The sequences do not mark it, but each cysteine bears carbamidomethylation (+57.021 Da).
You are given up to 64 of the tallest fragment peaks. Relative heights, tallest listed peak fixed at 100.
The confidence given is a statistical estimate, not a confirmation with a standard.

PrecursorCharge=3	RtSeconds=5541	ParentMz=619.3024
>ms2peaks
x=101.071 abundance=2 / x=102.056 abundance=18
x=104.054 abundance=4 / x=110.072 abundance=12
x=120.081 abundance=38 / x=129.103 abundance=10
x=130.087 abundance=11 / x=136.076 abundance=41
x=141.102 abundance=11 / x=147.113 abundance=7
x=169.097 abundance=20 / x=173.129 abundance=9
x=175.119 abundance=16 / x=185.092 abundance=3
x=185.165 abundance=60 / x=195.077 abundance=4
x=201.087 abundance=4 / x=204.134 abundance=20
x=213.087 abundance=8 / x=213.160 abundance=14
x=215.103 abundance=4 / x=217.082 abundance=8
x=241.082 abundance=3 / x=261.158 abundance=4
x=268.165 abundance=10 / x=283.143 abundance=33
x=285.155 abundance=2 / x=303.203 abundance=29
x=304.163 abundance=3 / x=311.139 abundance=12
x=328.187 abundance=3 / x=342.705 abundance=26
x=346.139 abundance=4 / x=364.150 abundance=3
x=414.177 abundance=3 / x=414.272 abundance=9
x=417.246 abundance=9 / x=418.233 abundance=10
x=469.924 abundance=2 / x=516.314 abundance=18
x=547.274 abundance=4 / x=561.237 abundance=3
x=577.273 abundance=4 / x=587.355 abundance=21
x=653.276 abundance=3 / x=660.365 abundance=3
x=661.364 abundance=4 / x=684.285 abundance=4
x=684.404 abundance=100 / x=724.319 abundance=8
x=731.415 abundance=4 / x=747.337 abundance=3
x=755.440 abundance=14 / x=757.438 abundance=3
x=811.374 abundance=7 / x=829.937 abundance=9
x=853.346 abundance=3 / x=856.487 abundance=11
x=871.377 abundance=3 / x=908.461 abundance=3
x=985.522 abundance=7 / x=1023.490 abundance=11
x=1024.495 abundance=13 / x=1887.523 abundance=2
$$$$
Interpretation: YFAGTMAEETAPAVLER (firm, 99%)
Modified residues: none
Calculated mass: 1854.8822 Da
Backbone bonds with an ion: 10 of 16
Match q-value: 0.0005
Residues whose order the peaks leave open: Y1-F2, A3-E8
What each peak is:
m/z 102.056: immonium E
m/z 104.054: immonium M
m/z 120.081: immonium F
m/z 136.076: immonium Y
m/z 141.102: int(AP-CO)
m/z 169.097: int(AP)
m/z 175.119: y1
m/z 185.165: int(VL-CO)
m/z 201.087: int(AE)
m/z 213.160: int(VL)
m/z 268.165: int(PAV)
m/z 283.143: a2
m/z 304.163: y2
m/z 311.139: b2
m/z 342.705: y6^2
m/z 417.246: y3
m/z 516.314: y4
m/z 587.355: y5
m/z 653.276: b6-H2O
m/z 684.404: y6
m/z 724.319: b7-H2O
m/z 755.440: y7
m/z 856.487: y8
m/z 985.522: y9

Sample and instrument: The study covers Homo sapiens and Mus musculus. Exosomes from conditioned media were isolated by sequential centrifugation and 100,000 xg ultracentrifugation; proteins were reduced, alkylated, and digested with LysC/trypsin, desalted on C18, and analysed by nano-LC-MS/MS on Q Exactive instruments. Recorded for this sample: material: exosomes from cell culture supernatant; extract: sequential ultracentrifugation, tryptic digest. Cleavage enzyme: trypsin. How were the ions fragmented? By HCD.